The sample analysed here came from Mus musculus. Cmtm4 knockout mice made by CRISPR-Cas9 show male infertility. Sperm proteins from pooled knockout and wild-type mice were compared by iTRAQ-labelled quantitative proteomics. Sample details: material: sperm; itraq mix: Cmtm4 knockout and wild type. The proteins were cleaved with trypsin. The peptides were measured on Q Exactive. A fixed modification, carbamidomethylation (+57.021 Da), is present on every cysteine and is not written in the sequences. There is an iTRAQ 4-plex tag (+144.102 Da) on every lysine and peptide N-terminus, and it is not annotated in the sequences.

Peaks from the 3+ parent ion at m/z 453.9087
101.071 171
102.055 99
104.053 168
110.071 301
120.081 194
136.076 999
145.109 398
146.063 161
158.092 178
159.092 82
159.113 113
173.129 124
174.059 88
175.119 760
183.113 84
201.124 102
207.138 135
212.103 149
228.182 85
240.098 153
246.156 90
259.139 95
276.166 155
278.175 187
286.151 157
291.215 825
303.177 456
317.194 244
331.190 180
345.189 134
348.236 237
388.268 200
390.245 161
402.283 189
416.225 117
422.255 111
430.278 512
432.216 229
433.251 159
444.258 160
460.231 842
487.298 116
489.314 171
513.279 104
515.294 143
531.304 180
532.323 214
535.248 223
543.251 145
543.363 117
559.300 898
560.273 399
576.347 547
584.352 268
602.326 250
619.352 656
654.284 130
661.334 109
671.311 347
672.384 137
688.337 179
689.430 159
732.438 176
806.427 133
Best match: WEVLQQEQR [confident, 99%]
Monoisotopic mass: 1358.7064 Da
Mass error: -1.6 ppm
Matched intensity: 37%
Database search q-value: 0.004
From protein: RAB6-interacting golgin (Gorab, Q8BRM2)
Position in protein: 146-154
Taxon: Mus musculus
Order not fixed by the main ion series: none
Assignments: Imm-Q (101.071); Imm-E (102.055); cleaved tag (145.109); y1-NH3 (158.092); Imm-W (159.092); y1 (175.119); y2-NH3 (286.151); y2 (303.177); b1 (331.190); y3 (432.216); b2 (460.231); a3 (531.304); y4-NH3 (543.251); b3 (559.300); y4 (560.273); y5-NH3 (671.311); b4 (672.384); y5 (688.337)